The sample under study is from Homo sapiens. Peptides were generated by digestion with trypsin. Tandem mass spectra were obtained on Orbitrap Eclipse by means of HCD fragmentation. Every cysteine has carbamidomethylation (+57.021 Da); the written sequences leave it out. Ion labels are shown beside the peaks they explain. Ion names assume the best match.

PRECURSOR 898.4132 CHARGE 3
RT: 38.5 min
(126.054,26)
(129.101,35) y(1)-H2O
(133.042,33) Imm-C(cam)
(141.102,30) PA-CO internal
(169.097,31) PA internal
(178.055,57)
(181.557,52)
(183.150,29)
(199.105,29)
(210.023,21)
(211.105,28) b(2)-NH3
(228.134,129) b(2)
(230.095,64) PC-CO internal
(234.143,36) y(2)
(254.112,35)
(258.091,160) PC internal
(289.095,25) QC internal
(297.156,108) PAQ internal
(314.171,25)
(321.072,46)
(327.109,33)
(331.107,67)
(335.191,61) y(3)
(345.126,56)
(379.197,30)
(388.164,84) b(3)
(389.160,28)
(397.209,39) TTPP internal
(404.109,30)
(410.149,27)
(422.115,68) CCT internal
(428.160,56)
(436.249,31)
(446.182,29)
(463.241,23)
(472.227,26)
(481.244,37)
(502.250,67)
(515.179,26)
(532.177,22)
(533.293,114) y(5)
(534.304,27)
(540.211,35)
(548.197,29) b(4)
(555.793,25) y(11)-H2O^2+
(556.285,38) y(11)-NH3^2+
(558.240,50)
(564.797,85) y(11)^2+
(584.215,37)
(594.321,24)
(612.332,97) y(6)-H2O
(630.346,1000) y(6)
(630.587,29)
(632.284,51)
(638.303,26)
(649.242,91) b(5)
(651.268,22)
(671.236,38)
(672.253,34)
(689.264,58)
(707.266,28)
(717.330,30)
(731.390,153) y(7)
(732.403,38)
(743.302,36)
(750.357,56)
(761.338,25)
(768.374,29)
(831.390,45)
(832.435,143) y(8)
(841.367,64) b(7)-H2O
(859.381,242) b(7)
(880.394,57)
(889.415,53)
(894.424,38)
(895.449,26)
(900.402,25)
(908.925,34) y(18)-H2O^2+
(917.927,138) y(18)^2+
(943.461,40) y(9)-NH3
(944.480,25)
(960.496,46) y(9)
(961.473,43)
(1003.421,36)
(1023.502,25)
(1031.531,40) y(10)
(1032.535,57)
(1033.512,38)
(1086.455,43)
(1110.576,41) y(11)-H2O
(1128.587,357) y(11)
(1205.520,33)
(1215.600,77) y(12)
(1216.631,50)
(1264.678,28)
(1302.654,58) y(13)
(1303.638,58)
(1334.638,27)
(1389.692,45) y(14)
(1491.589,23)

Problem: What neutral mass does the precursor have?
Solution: Applying (m/z − 1.00728) × 3 yields 2692.218 Da.

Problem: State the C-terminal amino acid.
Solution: K (lysine).

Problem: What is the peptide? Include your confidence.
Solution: VQCCTPLPCSTSSSPAQTTPPTTSK (0.99)

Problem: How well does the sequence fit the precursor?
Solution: Error +1.3 ppm vs. calculated m/z 898.4120.

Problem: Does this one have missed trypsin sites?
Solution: Count: 0.

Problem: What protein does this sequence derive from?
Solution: Mucin-5AC (MUC5AC, P98088), residues 1473 to 1497.

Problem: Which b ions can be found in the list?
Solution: b2, b3, b4, b5 and b7.